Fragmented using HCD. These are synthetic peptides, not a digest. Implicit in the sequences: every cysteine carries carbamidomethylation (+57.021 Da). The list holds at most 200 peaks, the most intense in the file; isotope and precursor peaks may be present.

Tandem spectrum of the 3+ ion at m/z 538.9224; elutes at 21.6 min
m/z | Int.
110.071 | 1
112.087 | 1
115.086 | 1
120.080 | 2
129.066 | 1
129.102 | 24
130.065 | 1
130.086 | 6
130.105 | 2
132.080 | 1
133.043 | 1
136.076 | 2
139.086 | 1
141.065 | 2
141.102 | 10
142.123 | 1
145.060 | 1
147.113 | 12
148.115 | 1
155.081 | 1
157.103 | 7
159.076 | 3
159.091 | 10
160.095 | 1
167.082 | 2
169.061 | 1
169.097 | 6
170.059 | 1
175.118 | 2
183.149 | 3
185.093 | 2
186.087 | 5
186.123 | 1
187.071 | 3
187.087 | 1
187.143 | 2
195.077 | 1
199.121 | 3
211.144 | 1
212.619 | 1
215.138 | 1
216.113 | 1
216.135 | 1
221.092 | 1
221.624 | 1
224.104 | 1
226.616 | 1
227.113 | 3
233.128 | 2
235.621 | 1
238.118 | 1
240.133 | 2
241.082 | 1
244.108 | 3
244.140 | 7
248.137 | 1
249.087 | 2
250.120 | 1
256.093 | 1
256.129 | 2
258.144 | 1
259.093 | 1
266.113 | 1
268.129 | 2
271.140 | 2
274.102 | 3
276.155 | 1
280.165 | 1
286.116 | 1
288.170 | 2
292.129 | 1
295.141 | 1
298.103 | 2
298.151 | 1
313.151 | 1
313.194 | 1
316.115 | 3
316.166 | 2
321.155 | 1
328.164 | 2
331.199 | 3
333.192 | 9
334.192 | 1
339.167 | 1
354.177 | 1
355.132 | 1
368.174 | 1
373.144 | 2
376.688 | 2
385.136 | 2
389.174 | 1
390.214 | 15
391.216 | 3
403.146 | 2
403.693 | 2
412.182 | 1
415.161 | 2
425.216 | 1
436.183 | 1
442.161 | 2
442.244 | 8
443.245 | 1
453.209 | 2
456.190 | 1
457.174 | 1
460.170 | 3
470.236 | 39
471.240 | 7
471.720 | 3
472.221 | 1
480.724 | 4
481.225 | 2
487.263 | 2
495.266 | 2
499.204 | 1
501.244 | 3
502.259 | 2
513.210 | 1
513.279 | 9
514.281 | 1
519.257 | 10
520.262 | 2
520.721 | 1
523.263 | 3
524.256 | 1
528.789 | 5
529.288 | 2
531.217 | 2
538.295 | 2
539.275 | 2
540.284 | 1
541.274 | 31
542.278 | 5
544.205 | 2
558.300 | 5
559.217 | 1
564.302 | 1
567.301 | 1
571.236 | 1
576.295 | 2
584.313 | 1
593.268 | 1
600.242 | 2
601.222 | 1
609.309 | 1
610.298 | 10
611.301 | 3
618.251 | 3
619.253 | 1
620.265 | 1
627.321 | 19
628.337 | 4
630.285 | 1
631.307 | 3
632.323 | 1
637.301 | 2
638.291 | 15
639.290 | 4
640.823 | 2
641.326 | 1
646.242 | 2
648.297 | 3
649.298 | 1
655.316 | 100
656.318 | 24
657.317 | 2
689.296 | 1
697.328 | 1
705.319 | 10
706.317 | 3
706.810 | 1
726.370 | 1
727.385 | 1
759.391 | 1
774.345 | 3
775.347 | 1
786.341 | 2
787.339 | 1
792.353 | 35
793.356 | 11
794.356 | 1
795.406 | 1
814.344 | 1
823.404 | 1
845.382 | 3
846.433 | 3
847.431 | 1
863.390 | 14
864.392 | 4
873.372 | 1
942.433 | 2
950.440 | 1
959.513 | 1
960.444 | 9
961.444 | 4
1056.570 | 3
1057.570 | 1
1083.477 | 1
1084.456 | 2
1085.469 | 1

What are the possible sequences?
RSPEANPASGEEGWK
Confidence in the match: 0.99

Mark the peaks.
{"112.09": "R-NH3 immonium", "129.10": "y1-H2O", "130.09": "y1-NH3", "130.11": "y1-H2O iso1", "141.07": "int. AS-H2O", "141.10": "int. PA-CO", "145.06": "int. SG", "147.11": "y1", "148.12": "y1 iso1", "159.08": "int. AS", "159.09": "W immonium", "160.10": "W immonium iso1", "167.08": "int. SP-H2O", "169.06": "int. GE-H2O", "169.10": "int. PA", "185.09": "int. SP", "186.09": "int. AN", "187.07": "int. GE", "216.11": "int. GW-CO", "226.62": "b4-H2O++", "227.11": "b2-NH3", "235.62": "b4++", "238.12": "int. PAS-H2O", "241.08": "int. EE-H2O", "244.11": "int. GW", "244.14": "b2", "256.09": "int. SGE-H2O", "256.13": "int. PAS", "259.09": "int. EE", "271.14": "b5++", "274.10": "int. SGE", "298.10": "int. GEE-H2O", "313.15": "int. PASG", "313.19": "a3", "316.12": "int. GEE", "316.17": "y2-NH3", "328.16": "b6++", "333.19": "y2", "354.18": "int. ANPA", "368.17": "b7-NH3++", "376.69": "b7++", "390.21": "y3", "391.22": "y3 iso1", "403.15": "int. SGEE", "403.69": "b8-NH3++", "412.18": "int. PEAN", "442.24": "a4", "443.25": "a4 iso1", "453.21": "b4-NH3", "470.24": "b4", "471.24": "b4 iso1", "471.72": "y9-H2O++", "472.22": "y9-H2O++ iso1", "480.72": "y9++", "481.23": "y9++ iso1", "501.24": "y4-H2O", "513.28": "a5", "514.28": "a5 iso1", "519.26": "y4", "520.26": "y4 iso1", "523.26": "b5-H2O", "541.27": "b5", "542.28": "b5 iso1", "571.24": "int. PASGEE", "627.32": "a6", "630.29": "y5-H2O", "637.30": "b6-H2O", "638.29": "b6-NH3", "639.29": "b6-NH3 iso1", "648.30": "y5", "649.30": "y5 iso1", "655.32": "b6", "656.32": "b6 iso1", "657.32": "b6 iso2", "705.32": "y6", "706.32": "y6 iso1", "774.35": "y7-H2O", "775.35": "y7-H2O iso1", "792.35": "y7", "793.36": "y7 iso1", "794.36": "y7 iso2", "795.41": "a8", "823.40": "b8", "845.38": "y8-H2O", "863.39": "y8", "864.39": "y8 iso1", "942.43": "y9-H2O", "950.44": "b10-NH3", "960.44": "y9", "961.44": "y9 iso1"}

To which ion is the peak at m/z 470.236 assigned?
At m/z 470.236 the ion is b4, which denotes the first 4 residues (RSPE), charge 1+.

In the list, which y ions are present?
y1, y2, y3, y4, y5, y6, y7, y8 and y9.

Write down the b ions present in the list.
b2, b4, b5, b6, b7 and b8.

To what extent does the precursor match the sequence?
We calculate m/z 538.9217, so the error is +1.2 ppm.